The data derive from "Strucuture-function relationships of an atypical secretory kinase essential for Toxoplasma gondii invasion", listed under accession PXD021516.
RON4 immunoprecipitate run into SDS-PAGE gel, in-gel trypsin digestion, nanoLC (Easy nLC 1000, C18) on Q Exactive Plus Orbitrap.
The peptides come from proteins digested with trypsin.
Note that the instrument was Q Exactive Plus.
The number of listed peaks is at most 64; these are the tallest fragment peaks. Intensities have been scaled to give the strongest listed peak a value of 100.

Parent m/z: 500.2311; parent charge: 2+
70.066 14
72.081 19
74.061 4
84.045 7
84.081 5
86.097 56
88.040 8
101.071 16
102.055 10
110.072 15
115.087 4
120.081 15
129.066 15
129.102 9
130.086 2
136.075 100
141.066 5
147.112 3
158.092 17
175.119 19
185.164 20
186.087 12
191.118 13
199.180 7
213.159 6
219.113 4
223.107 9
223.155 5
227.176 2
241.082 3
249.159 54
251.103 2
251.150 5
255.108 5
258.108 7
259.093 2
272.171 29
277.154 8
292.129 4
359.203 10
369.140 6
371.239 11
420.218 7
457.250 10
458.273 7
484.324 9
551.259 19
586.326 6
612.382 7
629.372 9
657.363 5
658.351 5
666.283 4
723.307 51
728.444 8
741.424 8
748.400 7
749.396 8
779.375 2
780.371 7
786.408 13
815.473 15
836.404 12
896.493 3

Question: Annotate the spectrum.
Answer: Imm-T = 74.06 | Imm-L/I = 86.10 | Imm-D = 88.04 | Imm-Y = 136.08 | y1-NH3+ = 158.09 | y1+ = 175.12 | a2+ = 249.16 | b2+ = 277.15 | y4+ = 420.22 | y5+ = 551.26 | y6+ = 666.28 | y7+ = 723.31

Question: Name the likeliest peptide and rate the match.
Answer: YLGDMTGSR [secure]